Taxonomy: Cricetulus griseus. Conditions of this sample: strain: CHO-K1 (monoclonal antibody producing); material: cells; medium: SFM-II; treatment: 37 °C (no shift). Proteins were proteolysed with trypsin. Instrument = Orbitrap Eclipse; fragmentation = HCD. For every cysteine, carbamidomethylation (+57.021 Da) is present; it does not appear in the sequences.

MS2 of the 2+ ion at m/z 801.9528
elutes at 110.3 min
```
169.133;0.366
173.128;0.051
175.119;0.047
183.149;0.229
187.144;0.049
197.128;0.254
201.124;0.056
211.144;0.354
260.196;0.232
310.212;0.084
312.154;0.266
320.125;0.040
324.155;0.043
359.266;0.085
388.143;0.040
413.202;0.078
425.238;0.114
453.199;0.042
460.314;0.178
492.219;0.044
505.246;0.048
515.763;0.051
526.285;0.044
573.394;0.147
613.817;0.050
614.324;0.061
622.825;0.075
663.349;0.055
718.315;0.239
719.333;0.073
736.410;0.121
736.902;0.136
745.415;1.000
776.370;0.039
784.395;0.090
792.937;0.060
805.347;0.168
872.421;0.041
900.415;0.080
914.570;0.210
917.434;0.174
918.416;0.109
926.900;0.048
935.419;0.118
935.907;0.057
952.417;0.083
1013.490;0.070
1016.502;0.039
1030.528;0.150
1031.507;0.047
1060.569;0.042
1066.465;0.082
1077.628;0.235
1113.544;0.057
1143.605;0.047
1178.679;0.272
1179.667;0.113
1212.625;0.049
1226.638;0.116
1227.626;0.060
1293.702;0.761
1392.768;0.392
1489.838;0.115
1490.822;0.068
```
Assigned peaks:
260.196 y2+ +LK
359.266 y3+ +V
460.314 y4+ +T
573.394 y5+ +L
914.570 y8+ +NNI
1077.628 y9+ +Y
1178.679 y10+ +T
1293.702 y11+ +D
1392.768 y12+ +V
1489.838 y13+ +P
745.415 y13++
211.144 b2+ +IP
310.212 b3+ +V
425.238 b4+ +D
526.285 b5+ +T
917.434 b8+ +YNN
1030.528 b9+ +I
1143.605 b10+ +L
736.410 y13-H2O++
736.902 y13-NH3++
900.415 b8-NH3+
1013.490 b9-NH3+
1226.638 b11-H2O+
1227.626 b11-NH3+
183.149 a2+
169.133 int PV-CO
173.128 int TV-CO
197.128 int PV
201.124 int TV
312.154 int PVD
413.202 int PVDT
Shortlist: {"IPVDTYNNILTVLK": "99%"}
Modifications: none
Molecular formula: C74H123N17O22
Error: -7.4 ppm
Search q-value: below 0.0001
Precursor neutral mass: 1601.891 Da